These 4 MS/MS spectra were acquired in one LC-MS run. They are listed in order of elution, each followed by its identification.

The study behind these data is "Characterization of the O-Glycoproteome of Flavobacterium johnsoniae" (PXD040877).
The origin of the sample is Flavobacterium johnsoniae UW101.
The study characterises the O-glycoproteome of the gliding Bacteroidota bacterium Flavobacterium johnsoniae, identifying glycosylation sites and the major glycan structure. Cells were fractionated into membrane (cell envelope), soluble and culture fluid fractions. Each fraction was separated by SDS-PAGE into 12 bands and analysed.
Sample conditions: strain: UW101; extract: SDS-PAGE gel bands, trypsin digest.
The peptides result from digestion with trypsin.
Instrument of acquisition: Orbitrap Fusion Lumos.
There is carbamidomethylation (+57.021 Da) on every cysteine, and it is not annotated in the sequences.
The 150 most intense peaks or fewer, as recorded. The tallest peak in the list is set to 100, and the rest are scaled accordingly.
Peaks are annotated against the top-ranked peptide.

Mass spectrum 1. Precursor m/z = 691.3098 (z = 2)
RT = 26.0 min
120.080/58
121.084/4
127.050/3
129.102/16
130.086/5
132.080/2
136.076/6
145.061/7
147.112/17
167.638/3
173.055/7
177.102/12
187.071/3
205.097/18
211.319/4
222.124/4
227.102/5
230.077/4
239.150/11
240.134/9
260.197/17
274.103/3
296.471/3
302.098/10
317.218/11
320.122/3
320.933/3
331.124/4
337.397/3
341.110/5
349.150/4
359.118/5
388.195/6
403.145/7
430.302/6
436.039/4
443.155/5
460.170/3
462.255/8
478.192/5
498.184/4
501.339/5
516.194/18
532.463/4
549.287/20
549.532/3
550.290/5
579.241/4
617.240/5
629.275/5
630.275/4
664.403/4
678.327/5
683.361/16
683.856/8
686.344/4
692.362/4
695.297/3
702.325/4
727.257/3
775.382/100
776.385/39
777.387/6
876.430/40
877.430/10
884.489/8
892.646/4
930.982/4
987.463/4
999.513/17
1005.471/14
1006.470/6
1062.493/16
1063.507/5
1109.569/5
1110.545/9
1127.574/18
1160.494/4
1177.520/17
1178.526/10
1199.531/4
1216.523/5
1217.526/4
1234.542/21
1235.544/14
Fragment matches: 147.11 = y_1+ +K, 260.20 = y_2+ +L, 462.26 = y_4+ +SD, 549.29 = y_5+ +S, 678.33 = y_6+ +E, 775.38 = y_7+ +P, 388.20 = y_7++, 876.43 = y_8+ +T, 1005.47 = y_9+ +E, 1062.49 = y_10+ +G, 1177.52 = y_11+ +N(+0.98), 1234.54 = y_12+ +G, 205.10 = b_2+ +FG, 320.12 = b_3+ +N(+0.98), 129.10 = y_1-H2O+, 130.09 = y_1-NH3+, 987.46 = y_9-H2O+, 1160.49 = y_11-NH3+, 1216.52 = y_12-H2O+, 177.10 = a_2+, 145.06 = internal GN(+0.98)-CO, 173.06 = internal GN(+0.98), 187.07 = internal GE, 227.10 = internal PE, 230.08 = internal GN(+0.98)G, 302.10 = internal N(+0.98)GE, 359.12 = internal GN(+0.98)GE, 403.15 = internal N(+0.98)GET, 516.19 = internal PESSD, 629.28 = internal PESSDL, 120.08 = immonium F, 121.08 = immonium F 13C, 550.29 = y_5+ 13C, 776.39 = y_7+ 13C, 777.39 = y_7+ 13C2, 877.43 = y_8+ 13C, 1006.47 = y_9+ 13C, 1178.53 = y_11+ 13C, 1217.53 = y_12-H2O+ 13C, 1235.54 = y_12+ 13C
Assignment: FGN(+0.98)GETPESSDLK 99%
Protein: Arginine--tRNA ligase (argS, A5FND6)
Taxon: Flavobacterium johnsoniae
Measured neutral mass: 1380.605 Da

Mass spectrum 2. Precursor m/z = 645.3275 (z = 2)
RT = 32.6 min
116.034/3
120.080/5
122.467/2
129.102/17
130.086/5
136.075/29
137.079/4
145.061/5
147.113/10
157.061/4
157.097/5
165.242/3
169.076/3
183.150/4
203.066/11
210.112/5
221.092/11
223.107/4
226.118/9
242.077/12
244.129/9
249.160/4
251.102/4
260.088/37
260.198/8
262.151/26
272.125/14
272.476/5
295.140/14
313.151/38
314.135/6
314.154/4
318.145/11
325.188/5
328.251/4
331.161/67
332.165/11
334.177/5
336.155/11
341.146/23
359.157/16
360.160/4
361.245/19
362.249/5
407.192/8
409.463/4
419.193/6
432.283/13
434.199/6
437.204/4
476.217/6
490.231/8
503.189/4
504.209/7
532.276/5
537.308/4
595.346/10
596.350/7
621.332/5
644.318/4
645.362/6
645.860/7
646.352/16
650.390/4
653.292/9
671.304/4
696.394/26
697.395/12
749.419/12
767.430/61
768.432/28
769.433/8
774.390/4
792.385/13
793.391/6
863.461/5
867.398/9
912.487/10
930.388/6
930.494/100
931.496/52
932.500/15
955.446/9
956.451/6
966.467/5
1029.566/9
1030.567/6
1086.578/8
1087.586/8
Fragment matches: 147.11 = y_1+ +K, 260.20 = y_2+ +L, 361.25 = y_3+ +T, 432.28 = y_4+ +A, 595.35 = y_5+ +Y, 696.39 = y_6+ +T, 767.43 = y_7+ +A, 930.49 = y_8+ +Y, 1029.57 = y_9+ +V, 1086.58 = y_10+ +G, 203.07 = b_2+ +SD, 260.09 = b_3+ +G, 359.16 = b_4+ +V, 129.10 = y_1-H2O+, 130.09 = y_1-NH3+, 749.42 = y_7-H2O+, 912.49 = y_8-H2O+, 242.08 = b_3-H2O+, 341.15 = b_4-H2O+, 504.21 = b_5-H2O+, 331.16 = a_4+, 157.10 = internal GV, 272.13 = internal DGV, 318.15 = internal YAT-H2O, 334.18 = internal VYA, 336.16 = internal YAT, 407.19 = internal ATYA, 437.20 = internal TYAT, 136.08 = immonium Y, 137.08 = immonium Y 13C, 332.17 = a_4+ 13C, 360.16 = b_4+ 13C, 362.25 = y_3+ 13C, 596.35 = y_5+ 13C, 697.40 = y_6+ 13C, 768.43 = y_7+ 13C, 769.43 = y_7+ 13C2, 931.50 = y_8+ 13C, 932.50 = y_8+ 13C2, 1030.57 = y_9+ 13C, 1087.59 = y_10+ 13C
Assignment: SDGVYATYATLK selected as M+1 99%
Protein: Uncharacterized protein (Fjoh_3246, A5FEV3)
Taxon: Flavobacterium johnsoniae
Measured neutral mass: 1288.640 Da (M+1 peak)

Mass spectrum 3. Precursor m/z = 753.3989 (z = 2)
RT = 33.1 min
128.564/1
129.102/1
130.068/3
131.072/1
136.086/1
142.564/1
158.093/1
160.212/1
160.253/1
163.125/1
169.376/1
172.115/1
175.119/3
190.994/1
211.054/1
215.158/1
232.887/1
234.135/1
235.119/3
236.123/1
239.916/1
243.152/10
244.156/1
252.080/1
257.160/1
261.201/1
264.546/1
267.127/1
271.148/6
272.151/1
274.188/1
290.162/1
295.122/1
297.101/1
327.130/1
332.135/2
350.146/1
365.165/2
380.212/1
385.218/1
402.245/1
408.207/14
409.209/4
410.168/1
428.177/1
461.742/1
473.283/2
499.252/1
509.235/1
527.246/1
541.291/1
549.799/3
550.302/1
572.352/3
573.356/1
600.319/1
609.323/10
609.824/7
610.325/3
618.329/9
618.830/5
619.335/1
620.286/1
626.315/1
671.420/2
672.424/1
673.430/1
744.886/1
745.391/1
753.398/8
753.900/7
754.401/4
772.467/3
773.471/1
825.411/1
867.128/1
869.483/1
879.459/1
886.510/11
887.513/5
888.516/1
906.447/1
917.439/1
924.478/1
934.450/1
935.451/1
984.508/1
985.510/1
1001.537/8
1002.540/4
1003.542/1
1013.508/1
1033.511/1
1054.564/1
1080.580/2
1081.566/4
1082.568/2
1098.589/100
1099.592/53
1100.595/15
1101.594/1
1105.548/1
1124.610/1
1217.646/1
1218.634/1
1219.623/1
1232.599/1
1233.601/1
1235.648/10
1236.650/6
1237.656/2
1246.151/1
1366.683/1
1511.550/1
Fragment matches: 175.12 = y_1+ +R, 274.19 = y_2+ +V, 402.25 = y_3+ +Q, 473.28 = y_4+ +A, 572.35 = y_5+ +V, 671.42 = y_6+ +V, 772.47 = y_7+ +T, 886.51 = y_8+ +N, 1001.54 = y_9+ +D, 1098.59 = y_10+ +P, 549.80 = y_10++, 1235.65 = y_11+ +H, 618.33 = y_11++, 1366.68 = y_12+ +M, 271.15 = b_2+ +(+26.02)-IM, 408.21 = b_3+ +H, 620.29 = b_5+ +PD, 934.45 = b_8+ +NTV, 1033.51 = b_9+ +V, 1232.60 = b_11+ +AQ, 158.09 = y_1-NH3+, 257.16 = y_2-NH3+, 385.22 = y_3-NH3+, 869.48 = y_8-NH3+, 984.51 = y_9-NH3+, 1080.58 = y_10-H2O+, 1081.57 = y_10-NH3+, 541.29 = y_10-NH3++, 1217.65 = y_11-H2O+, 609.32 = y_11-H2O++, 243.15 = a_2+, 380.21 = a_3+, 906.45 = a_8+, 744.89 = precursor-NH3++, 753.40 = precursor++, 235.12 = internal HP, 327.13 = internal PDN, 350.15 = internal HPD, 428.18 = internal PDNT, 527.25 = internal PDNTV, 626.32 = internal PDNTVV, 236.12 = internal HP 13C, 244.16 = a_2+ 13C, 272.15 = b_2+ 13C, 409.21 = b_3+ 13C, 550.30 = y_10++ 13C, 573.36 = y_5+ 13C, 609.82 = y_11-H2O++ 13C, 610.33 = y_11-H2O++ 13C2, 618.83 = y_11++ 13C, 619.34 = y_11++ 13C2, 672.42 = y_6+ 13C, 673.43 = y_6+ 13C2, 745.39 = precursor-NH3++ 13C, 753.90 = precursor++ 13C, 754.40 = precursor++ 13C2, 773.47 = y_7+ 13C, 887.51 = y_8+ 13C, 888.52 = y_8+ 13C2, 935.45 = b_8+ 13C, 985.51 = y_9-NH3+ 13C, 1002.54 = y_9+ 13C, 1003.54 = y_9+ 13C2, 1082.57 = y_10-NH3+ 13C, 1099.59 = y_10+ 13C, 1100.60 = y_10+ 13C2, 1101.59 = y_10+ 13C3, 1233.60 = b_11+ 13C, 1236.65 = y_11+ 13C, 1237.66 = y_11+ 13C2
Assignment: (+26.02)-IMHPDNTVVAQVR 90%
Protein: Large ribosomal subunit protein bL25 (rplY, A5FKV4)
Taxon: Flavobacterium johnsoniae
Measured neutral mass: 1504.783 Da

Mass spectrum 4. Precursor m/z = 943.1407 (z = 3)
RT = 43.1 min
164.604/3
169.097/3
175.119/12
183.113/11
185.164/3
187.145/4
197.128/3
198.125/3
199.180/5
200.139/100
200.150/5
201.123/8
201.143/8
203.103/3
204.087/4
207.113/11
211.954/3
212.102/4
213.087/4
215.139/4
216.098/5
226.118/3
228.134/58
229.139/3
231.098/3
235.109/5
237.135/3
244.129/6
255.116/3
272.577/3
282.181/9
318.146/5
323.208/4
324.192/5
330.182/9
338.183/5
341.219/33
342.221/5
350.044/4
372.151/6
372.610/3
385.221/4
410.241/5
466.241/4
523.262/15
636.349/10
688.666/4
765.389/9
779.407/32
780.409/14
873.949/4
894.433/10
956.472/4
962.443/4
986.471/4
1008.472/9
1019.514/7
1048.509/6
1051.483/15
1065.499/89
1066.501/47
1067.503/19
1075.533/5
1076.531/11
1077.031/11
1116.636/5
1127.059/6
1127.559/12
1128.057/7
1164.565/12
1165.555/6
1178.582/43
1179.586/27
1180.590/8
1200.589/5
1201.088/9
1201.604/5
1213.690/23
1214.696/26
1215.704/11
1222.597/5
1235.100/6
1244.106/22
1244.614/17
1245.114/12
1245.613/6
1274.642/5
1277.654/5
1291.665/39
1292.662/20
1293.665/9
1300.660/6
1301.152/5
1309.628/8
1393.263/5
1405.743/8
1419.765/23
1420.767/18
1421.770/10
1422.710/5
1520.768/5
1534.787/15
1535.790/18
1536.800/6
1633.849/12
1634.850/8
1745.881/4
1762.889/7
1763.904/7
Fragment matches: 175.12 = y_1+ +R, 338.18 = y_2+ +Y, 466.24 = y_3+ +Q, 523.26 = y_4+ +G, 636.35 = y_5+ +L, 779.41 = y_6+ +E(+14.02), 894.43 = y_7+ +D, 1008.47 = y_8+ +N, 1065.50 = y_9+ +G, 1178.58 = y_10+ +I, 1291.67 = y_11+ +L, 1419.77 = y_12+ +K, 1534.79 = y_13+ +D, 1633.85 = y_14+ +V, 1762.89 = y_15+ +E, 1019.51 = y_18++ +SST, 1076.53 = y_20++ +GG, 1127.06 = y_21++ +T, 1200.59 = y_22++ +F, 1244.11 = y_23++ +S, 228.13 = b_2+ +NL, 341.22 = b_3+ +I, 1274.64 = y_11-NH3+, 1235.10 = y_23-H2O++, 323.21 = b_3-H2O+, 324.19 = b_3-NH3+, 410.24 = b_4-H2O+, 200.14 = a_2+, 183.11 = internal IS-H2O, 201.12 = internal IS, 203.10 = internal TE-CO, 207.11 = internal SF-CO, 213.09 = internal TE-H2O, 216.10 = internal TGG, 231.10 = internal TE, 235.11 = internal SF, 244.13 = internal DK, 201.14 = a_2+ 13C, 229.14 = b_2+ 13C, 342.22 = b_3+ 13C, 780.41 = y_6+ 13C, 1066.50 = y_9+ 13C, 1067.50 = y_9+ 13C2, 1077.03 = y_20++ 13C, 1127.56 = y_21++ 13C, 1128.06 = y_21++ 13C2, 1179.59 = y_10+ 13C, 1180.59 = y_10+ 13C2, 1201.09 = y_22++ 13C, 1244.61 = y_23++ 13C, 1245.11 = y_23++ 13C2, 1245.61 = y_23++ 13C3, 1292.66 = y_11+ 13C, 1293.67 = y_11+ 13C2, 1420.77 = y_12+ 13C, 1421.77 = y_12+ 13C2, 1535.79 = y_13+ 13C, 1536.80 = y_13+ 13C2, 1634.85 = y_14+ 13C, 1763.90 = y_15+ 13C
Assignment: NLISFTGGSSTEVDKLIGNDE(+14.02)LGQYR 85%; alternatively another sequence or form 15%
Protein: Hypothetical lipoprotein (Fjoh_1698, A5FJ83)
Taxon: Flavobacterium johnsoniae
Measured neutral mass: 2826.400 Da